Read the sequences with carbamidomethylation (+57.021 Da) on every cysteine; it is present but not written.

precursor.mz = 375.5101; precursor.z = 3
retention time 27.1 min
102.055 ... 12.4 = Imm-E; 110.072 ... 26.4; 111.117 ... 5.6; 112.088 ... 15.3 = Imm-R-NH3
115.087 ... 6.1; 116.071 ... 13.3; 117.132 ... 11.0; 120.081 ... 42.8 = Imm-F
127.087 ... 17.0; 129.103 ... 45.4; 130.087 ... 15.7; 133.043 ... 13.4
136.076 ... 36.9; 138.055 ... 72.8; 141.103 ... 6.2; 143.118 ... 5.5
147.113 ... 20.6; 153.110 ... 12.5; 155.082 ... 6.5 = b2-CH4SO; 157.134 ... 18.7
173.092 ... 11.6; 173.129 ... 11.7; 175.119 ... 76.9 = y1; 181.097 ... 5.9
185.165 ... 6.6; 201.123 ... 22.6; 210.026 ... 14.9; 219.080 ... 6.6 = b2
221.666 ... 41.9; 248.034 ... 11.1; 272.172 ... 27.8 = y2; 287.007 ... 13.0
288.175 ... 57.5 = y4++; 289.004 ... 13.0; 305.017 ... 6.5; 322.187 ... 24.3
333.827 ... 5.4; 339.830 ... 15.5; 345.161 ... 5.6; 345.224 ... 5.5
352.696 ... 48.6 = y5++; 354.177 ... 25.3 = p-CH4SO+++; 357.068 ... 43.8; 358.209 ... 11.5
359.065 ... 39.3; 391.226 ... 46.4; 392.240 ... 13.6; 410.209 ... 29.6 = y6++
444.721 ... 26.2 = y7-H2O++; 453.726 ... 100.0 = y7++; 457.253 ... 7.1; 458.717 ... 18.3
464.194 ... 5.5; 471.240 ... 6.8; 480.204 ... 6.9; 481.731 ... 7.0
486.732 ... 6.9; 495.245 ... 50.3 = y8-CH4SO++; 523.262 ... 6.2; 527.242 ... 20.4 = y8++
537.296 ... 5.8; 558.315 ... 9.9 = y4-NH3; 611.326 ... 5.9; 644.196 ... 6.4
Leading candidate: AM[Oxidation]SDEFRPR (99%)
Modified residues: oxidation on M2; Calculated monoisotopic mass: 1123.5080 Da; Precursor mass error: +0.4 ppm; Explained intensity: 42%; Protein's organism: Homo sapiens

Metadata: The sample derives from Homo sapiens. Sample conditions: material: bladder tissue; method: LC-MS/MS, Q Exactive HF. Cleavage enzyme: trypsin. Fragmentation technique: HCD.